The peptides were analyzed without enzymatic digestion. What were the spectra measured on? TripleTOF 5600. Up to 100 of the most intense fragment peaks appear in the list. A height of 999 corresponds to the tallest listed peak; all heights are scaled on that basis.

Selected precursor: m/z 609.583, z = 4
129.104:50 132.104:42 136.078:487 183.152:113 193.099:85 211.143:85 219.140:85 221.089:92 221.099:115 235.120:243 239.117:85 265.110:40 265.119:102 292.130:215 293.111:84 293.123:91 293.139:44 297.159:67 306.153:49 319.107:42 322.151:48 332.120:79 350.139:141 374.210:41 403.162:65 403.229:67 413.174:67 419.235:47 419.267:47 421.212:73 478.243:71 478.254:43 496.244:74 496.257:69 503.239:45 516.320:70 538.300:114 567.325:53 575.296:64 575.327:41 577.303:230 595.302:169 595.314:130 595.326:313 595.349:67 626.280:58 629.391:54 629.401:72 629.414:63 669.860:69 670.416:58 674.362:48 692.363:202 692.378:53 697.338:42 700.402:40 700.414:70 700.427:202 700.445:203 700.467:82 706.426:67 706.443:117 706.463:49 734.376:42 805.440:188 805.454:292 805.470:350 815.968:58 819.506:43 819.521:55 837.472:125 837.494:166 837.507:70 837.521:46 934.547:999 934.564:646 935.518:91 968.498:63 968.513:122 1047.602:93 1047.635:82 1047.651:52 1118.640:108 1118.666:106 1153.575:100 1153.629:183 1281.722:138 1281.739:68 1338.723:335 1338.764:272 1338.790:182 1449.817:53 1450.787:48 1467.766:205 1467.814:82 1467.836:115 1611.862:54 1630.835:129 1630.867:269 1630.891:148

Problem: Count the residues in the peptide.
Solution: 22 residues.

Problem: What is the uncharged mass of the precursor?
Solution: The expression (m/z − 1.00728) × 4 evaluates to 2434.303 Da.

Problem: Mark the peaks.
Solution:
* 403.229 = y3 +RLD
* 516.320 = y4 +L
* 629.401 = y5 +I
* 700.427 = y6 +A
* 837.494 = y7 +H
* 934.547 = y8 +P
* 1047.635 = y9 +L
* 1118.666 = y10 +A
* 1281.739 = y11 +Y
* 1338.764 = y12 +G
* 1467.814 = y13 +E
* 1630.867 = y14 +Y
* 595.326 = y21++++
* 496.257 = b5
* 595.314 = b6 +V
* 692.378 = b7 +P
* 805.454 = b8 +I
* 968.513 = b9 +Y
* 1450.787 = y13-NH3
* 478.243 = b5-H2O
* 577.303 = b6-H2O
* 674.362 = b7-H2O
* 129.104 = a2
* 567.325 = a6
* 292.130 = int GYA
* 350.139 = int YEG
* 374.210 = int PIY
* 136.078 = imm Y

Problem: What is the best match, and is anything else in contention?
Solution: GVTHTVPIYEGYALPHAILRLD (0.99)